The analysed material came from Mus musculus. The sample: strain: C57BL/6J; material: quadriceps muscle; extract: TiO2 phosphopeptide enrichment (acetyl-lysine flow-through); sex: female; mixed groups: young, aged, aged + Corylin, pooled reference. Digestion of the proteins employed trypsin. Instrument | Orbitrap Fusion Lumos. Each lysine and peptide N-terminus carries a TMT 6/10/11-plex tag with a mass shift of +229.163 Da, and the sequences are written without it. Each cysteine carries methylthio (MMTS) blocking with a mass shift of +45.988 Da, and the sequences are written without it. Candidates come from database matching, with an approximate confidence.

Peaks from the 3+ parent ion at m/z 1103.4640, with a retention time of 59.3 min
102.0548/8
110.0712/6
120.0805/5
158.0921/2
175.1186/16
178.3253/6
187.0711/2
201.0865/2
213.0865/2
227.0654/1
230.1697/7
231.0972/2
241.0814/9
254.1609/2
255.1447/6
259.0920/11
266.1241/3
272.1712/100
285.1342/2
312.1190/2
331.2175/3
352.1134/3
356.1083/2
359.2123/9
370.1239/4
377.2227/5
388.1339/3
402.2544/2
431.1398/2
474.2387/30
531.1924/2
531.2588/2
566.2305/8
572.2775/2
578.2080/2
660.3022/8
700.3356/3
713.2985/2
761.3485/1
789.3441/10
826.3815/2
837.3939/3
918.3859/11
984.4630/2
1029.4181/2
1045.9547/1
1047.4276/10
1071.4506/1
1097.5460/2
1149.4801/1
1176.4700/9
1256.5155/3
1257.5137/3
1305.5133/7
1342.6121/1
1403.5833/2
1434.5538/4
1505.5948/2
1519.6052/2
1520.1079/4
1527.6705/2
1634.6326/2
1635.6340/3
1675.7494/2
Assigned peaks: 272.1712 -> y2, 474.2387 -> b2, 175.1186 -> y1, 259.0920 -> EE internal, 918.3859 -> b6, 789.3441 -> b5, 1047.4276 -> b7, 1176.4700 -> b8, 241.0814 -> EE-H2O internal, 359.2123 -> b1, 102.0548 -> E immonium, 660.3022 -> b4, 230.1697 -> cleaved tag, 1305.5133 -> b9, 110.0712 -> H immonium, 255.1447 -> y2-NH3, 120.0805 -> F immonium, 1434.5538 -> b10, 370.1239 -> EEE-H2O internal, 700.3356 -> y6, 388.1339 -> EEE internal, 1635.6340 -> b12 iso1, 331.2175 -> a1, 266.1241 -> HQ internal, 837.3939 -> y7, 285.1342 -> FH internal, 201.0865 -> EA internal, 187.0711 -> GE internal, 231.0972 -> EE-CO internal, 572.2775 -> y5, 984.4630 -> y8, 1505.5948 -> b11, 1527.6705 -> y13, 1634.6326 -> b12, 1029.4181 -> b7-H2O, 431.1398 -> N[Deamidated]GEE internal, 1097.5460 -> y9, 158.0921 -> y1-NH3, 254.1609 -> y2-H2O, 531.2588 -> b3, 213.0865 -> DP internal, 761.3485 -> a5
Candidate peptides:
1. EN[Deamidated]GEEEEEEEAEFGEEDLFHQQGDPR (prob. 99%)
Formula: C135[13C]4H199N34[15N]O59 | Calculated monoisotopic mass: 3307.3752 Da | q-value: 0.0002 | Source protein: Lamin-B2 (Lmnb2, P21619) | Protein's organism: Mus musculus